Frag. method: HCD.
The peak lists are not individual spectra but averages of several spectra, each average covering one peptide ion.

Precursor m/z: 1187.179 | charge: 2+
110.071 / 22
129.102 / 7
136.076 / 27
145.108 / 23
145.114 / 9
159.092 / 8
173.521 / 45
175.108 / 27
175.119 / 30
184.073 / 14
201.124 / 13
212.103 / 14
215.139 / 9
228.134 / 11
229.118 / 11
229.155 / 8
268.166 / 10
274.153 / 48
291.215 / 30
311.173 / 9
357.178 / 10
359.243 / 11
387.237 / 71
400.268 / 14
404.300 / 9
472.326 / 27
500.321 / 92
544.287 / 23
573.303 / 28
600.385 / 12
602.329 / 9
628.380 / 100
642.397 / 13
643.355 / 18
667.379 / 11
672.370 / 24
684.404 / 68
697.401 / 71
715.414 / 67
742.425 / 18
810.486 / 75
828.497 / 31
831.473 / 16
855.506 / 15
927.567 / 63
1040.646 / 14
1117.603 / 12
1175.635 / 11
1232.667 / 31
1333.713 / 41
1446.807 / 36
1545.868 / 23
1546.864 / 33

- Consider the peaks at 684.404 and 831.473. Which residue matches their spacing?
  That is a gap of 147.069, so it matches phenylalanine (F) (residue mass 147.068).

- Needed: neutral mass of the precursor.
  Neutral mass: 2372.343 Da; formula: (m/z − 1.00728) × 2.

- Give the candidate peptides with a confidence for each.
  (+144.10)-ELLQSIVITGGSSLFPGLIER (0.99)

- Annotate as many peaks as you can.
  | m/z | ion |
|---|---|
| 145.11 | whole tag |
| 175.12 | y1 |
| 201.12 | int. SI |
| 215.14 | int. IT |
| 268.17 | int. PGL |
| 274.15 | b1 |
| 359.24 | a2 |
| 387.24 | b2 |
| 472.33 | a3 |
| 500.32 | b3 |
| 600.39 | a4 |
| 628.38 | b4 |
| 684.40 | y6 |
| 697.40 | b5-H2O |
| 715.41 | b5 |
| 810.49 | b6-H2O |
| 828.50 | b6 |
| 831.47 | y7 |
| 927.57 | b7 |
| 1040.65 | b8 |
| 1175.64 | y11 |
| 1232.67 | y12 |
| 1333.71 | y13 |
| 1446.81 | y14 |
| 1545.87 | y15 |
| 1546.86 | y15 M+1 |

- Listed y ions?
  y1, y6, y7, y11, y12, y13, y14 and y15.

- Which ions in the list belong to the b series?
  b1, b2, b3, b4, b5, b6, b7 and b8.